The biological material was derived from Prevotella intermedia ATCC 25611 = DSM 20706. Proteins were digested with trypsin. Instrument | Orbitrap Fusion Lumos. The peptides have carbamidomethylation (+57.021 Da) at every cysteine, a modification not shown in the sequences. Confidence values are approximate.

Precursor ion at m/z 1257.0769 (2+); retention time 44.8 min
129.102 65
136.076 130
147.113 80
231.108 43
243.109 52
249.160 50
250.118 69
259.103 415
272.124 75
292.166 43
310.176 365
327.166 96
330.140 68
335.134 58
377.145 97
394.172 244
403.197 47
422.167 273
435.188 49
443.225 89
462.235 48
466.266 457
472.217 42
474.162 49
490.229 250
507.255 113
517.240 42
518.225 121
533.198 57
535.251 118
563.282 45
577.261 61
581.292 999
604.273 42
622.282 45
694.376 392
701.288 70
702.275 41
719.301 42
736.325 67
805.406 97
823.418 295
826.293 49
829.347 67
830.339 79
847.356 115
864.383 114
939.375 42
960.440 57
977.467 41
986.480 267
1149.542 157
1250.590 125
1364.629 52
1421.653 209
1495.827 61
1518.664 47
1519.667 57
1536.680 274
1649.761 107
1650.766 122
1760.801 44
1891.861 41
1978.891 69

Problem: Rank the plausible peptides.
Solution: SGNYLSNQIDGNTYYEIN[Deamidated]GVYK
Estimated confidence: very high, 99%
Alternatives: n/a

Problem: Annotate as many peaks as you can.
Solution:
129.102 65 y1-H2O
136.076 130 immonium Y
147.113 80 y1
231.108 43 a3
243.109 52 internal NQ
249.160 50 none
250.118 69 none
259.103 415 b3
272.124 75 internal N[Deamidated]GV
292.166 43 y2-H2O
310.176 365 y2
327.166 96 none
330.140 68 internal SNQ
335.134 58 internal GNY
377.145 97 none
394.172 244 a4
403.197 47 none
422.167 273 b4
435.188 49 internal N[Deamidated]GVY
443.225 89 internal LSNQ
462.235 48 none
466.266 457 y4
472.217 42 none
474.162 49 none
490.229 250 none
507.255 113 a5
517.240 42 b5-H2O
518.225 121 b5-NH3
533.198 57 none
535.251 118 b5
563.282 45 none
577.261 61 none
581.292 999 y5
604.273 42 b6-H2O
622.282 45 b6
694.376 392 y6
701.288 70 none
702.275 41 none
719.301 42 b7-NH3
736.325 67 b7
805.406 97 y7-H2O
823.418 295 y7
826.293 49 none
829.347 67 none
830.339 79 none
847.356 115 b8-NH3
864.383 114 b8
939.375 42 none
960.440 57 b9-NH3
977.467 41 b9
986.480 267 y8
1149.542 157 y9
1250.590 125 y10
1364.629 52 none
1421.653 209 y12
1495.827 61 none
1518.664 47 y13-H2O
1519.667 57 y13-NH3
1536.680 274 y13
1649.761 107 y14
1650.766 122 y14 isotope
1760.801 44 y15-NH3
1891.861 41 y16
1978.891 69 y17

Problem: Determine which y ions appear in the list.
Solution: y1, y2, y4, y5, y6, y7, y8, y9, y10, y12, y13, y14, y16 and y17.

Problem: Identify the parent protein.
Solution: Uncharacterized protein (CTM58_09750, A0A2M8TWL1), residues 200 to 221 (other genes whose proteins hold it: 9).

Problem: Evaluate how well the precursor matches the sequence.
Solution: The computed m/z is 1257.0770; the error is therefore -0.1 ppm.